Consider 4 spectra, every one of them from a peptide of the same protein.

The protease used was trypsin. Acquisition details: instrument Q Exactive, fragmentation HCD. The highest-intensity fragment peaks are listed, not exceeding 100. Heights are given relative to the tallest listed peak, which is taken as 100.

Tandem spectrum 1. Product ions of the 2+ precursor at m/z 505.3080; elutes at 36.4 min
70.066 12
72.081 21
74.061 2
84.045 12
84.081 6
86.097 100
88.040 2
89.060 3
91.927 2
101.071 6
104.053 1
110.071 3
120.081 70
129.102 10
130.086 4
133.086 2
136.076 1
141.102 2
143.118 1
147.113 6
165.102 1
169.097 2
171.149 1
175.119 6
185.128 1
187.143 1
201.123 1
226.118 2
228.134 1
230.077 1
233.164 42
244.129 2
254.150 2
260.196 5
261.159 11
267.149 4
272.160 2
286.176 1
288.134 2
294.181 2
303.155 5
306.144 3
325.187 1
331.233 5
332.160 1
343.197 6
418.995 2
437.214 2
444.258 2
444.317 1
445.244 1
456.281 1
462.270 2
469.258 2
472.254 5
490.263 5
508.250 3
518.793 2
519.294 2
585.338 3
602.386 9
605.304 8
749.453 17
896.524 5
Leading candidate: IFFGTLAIK, 0.99
Fragment annotation:
147.113  y(1)
260.196  y(2)
331.233  y(3)
444.317  y(4)
602.386  y(6)
749.453  y(7)
896.524  y(8)
261.159  b(2)
129.102  y(1)-H2O
130.086  y(1)-NH3
233.164  a(2)
185.128  int(LA)
254.150  int(GTL-H2O)
272.160  int(GTL)
286.176  int(TLA)
288.134  int(FGT-H2O)
306.144  int(FGT)
343.197  int(GTLA)
74.061  imm T
84.081  imm K-NH3
86.097  imm L/I
120.081  imm F

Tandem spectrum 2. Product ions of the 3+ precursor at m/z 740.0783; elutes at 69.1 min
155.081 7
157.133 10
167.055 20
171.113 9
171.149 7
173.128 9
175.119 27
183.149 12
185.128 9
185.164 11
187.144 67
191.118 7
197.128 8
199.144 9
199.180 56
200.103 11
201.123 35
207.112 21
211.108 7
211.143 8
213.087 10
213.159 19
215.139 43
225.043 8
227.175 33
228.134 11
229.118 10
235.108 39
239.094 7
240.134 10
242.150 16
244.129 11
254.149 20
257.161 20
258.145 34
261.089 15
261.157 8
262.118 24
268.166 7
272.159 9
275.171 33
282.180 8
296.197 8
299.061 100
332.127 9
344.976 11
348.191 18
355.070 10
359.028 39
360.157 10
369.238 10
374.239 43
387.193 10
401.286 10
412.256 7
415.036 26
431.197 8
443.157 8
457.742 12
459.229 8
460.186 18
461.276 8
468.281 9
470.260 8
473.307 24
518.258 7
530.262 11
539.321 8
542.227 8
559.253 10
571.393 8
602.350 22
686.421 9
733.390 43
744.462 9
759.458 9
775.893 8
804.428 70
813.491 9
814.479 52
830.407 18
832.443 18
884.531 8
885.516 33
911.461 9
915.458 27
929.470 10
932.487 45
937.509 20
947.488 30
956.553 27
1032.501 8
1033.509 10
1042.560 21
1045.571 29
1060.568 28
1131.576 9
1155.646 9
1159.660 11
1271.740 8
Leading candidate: TLGTLMSSGVLLIQAMEVVQK, 0.99
Fragment annotation:
275.171  y(2)
374.239  y(3)
473.307  y(4)
602.350  y(5)
733.390  y(6)
804.428  y(7)
932.487  y(8)
1045.571  y(9)
1271.740  y(11)
215.139  b(2)
272.159  b(3)
947.488  b(10)
1060.568  b(11)
257.161  y(2)-H2O
258.145  y(2)-NH3
915.458  y(8)-NH3
457.742  y(8)-H2O++
197.128  b(2)-H2O
254.149  b(3)-H2O
468.281  b(5)-H2O
830.407  b(9)-H2O
929.470  b(10)-H2O
1042.560  b(11)-H2O
1155.646  b(12)-H2O
187.144  a(2)
244.129  int(SGV)
332.127  int(AME)
360.157  int(MEV)
431.197  int(AMEV)
459.229  int(MEVV)
460.186  int(QAME)

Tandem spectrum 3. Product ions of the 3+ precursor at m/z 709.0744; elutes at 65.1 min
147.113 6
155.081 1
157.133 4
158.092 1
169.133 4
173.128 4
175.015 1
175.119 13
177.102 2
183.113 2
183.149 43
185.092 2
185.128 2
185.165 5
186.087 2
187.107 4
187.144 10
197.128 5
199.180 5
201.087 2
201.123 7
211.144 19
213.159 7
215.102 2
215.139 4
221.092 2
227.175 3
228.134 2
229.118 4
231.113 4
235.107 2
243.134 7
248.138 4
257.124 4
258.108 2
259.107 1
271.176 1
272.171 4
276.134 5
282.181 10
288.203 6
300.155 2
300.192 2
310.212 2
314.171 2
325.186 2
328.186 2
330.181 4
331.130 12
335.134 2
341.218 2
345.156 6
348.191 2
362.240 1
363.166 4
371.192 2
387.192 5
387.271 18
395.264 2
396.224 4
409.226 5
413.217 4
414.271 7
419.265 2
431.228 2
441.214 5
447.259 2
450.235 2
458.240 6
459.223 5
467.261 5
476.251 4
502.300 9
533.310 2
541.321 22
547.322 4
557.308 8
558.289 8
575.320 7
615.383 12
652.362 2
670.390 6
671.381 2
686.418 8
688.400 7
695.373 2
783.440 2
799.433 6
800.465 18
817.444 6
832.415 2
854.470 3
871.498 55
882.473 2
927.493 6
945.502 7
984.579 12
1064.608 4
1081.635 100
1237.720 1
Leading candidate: QFSIVLEAGVPIANALDVLR, 0.99
Fragment annotation:
175.119  y(1)
288.203  y(2)
387.271  y(3)
502.300  y(4)
615.383  y(5)
686.418  y(6)
800.465  y(7)
871.498  y(8)
984.579  y(9)
1081.635  y(10)
541.321  y(10)++
1237.720  y(12)
276.134  b(2)
363.166  b(3)
476.251  b(4)
575.320  b(5)
688.400  b(6)
817.444  b(7)
945.502  b(9)
158.092  y(1)-NH3
271.176  y(2)-NH3
783.440  y(7)-NH3
854.470  y(8)-NH3
1064.608  y(10)-NH3
259.107  b(2)-NH3
345.156  b(3)-H2O
458.240  b(4)-H2O
459.223  b(4)-NH3
557.308  b(5)-H2O
558.289  b(5)-NH3
670.390  b(6)-H2O
671.381  b(6)-NH3
799.433  b(7)-H2O
927.493  b(9)-H2O
248.138  a(2)
547.322  a(5)
157.133  int(IA-CO)
169.133  int(VP-CO)
173.128  int(SI-CO)
183.113  int(SI-H2O)
183.149  int(PI-CO)
185.128  int(IA)
185.165  int(IV-CO)
186.087  int(AN)
187.107  int(DV-CO)
197.128  int(VP)
201.087  int(EA)
201.123  int(SI)
211.144  int(PI)
213.159  int(IV)
215.102  int(DV)
215.139  int(LE-CO)
228.134  int(AGV)
229.118  int(LD)
235.107  int(FS)
243.134  int(LE)
257.124  int(ANA)
258.108  int(EAG)
282.181  int(PIA)
300.155  int(ALD)
300.192  int(SIV)
310.212  int(VPI)
314.171  int(LEA)
325.186  int(AGVP)
328.186  int(LDV)
330.181  int(FSI-H2O)
348.191  int(FSI)
371.192  int(LEAG)
396.224  int(PIAN)
447.259  int(FSIV)
467.261  int(PIANA)

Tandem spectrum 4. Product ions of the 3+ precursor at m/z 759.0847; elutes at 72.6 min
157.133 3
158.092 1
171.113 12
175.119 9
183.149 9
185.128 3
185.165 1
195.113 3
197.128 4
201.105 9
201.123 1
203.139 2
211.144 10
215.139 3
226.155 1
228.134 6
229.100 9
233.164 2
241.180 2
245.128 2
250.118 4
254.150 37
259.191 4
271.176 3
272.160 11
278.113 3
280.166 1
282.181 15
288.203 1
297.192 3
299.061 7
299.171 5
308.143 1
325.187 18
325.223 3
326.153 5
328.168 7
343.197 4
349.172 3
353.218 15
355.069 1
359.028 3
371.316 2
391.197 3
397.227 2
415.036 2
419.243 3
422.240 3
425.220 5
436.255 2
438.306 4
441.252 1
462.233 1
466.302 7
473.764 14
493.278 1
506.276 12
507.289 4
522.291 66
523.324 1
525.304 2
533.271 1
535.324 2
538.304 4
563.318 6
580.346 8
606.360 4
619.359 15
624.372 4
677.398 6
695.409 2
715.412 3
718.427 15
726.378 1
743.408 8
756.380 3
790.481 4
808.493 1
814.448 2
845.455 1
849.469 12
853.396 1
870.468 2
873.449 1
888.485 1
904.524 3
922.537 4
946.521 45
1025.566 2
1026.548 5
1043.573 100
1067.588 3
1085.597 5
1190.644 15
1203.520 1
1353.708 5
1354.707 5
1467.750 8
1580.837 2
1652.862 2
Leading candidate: GLTAPLAALNYFPPMVISMIR, 0.99
Fragment annotation:
175.119  y(1)
288.203  y(2)
419.243  y(3)
506.276  y(4)
619.359  y(5)
718.427  y(6)
849.469  y(7)
946.521  y(8)
473.764  y(8)++
1043.573  y(9)
522.291  y(9)++
1190.644  y(10)
1353.708  y(11)
1467.750  y(12)
1580.837  y(13)
171.113  b(2)
272.160  b(3)
343.197  b(4)
624.372  b(7)
695.409  b(8)
808.493  b(9)
922.537  b(10)
1085.597  b(11)
158.092  y(1)-NH3
271.176  y(2)-NH3
245.128  y(4)-NH3++
1025.566  y(9)-H2O
1026.548  y(9)-NH3
254.150  b(3)-H2O
325.187  b(4)-H2O
422.240  b(5)-H2O
535.324  b(6)-H2O
606.360  b(7)-H2O
677.398  b(8)-H2O
790.481  b(9)-H2O
904.524  b(10)-H2O
1067.588  b(11)-H2O
157.133  int(LA-CO)
183.149  int(PL-CO)
185.128  int(LA)
195.113  int(PP)
197.128  int(LT-H2O)
201.105  int(PM-CO)
201.123  int(IS)
211.144  int(PL)
215.139  int(LT)
228.134  int(LN)
229.100  int(PM)
250.118  int(NY-CO)
278.113  int(NY)
282.181  int(APL)
299.171  int(ALN)
326.153  int(PPM)
328.168  int(PMV)
353.218  int(APLA)
391.197  int(LNY)
425.220  int(PPMV)
441.252  int(PMVI)
462.233  int(ALNY)
466.302  int(PLAAL)
538.304  int(PPMVI)
580.346  int(PLAALN)
1354.707  y(11) isotope

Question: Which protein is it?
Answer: Type II secretion system F domain-containing protein (Cthe_1105, A3DEF8, Acetivibrio thermocellus).

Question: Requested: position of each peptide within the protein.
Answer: QFSIVLEAGVPIANALDVLR (72-91), IFFGTLAIK (248-256), TLGTLMSSGVLLIQAMEVVQK (275-295), GLTAPLAALNYFPPMVISMIR (318-338).

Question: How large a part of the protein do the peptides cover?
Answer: Out of 404 residues, 71; that is 18%.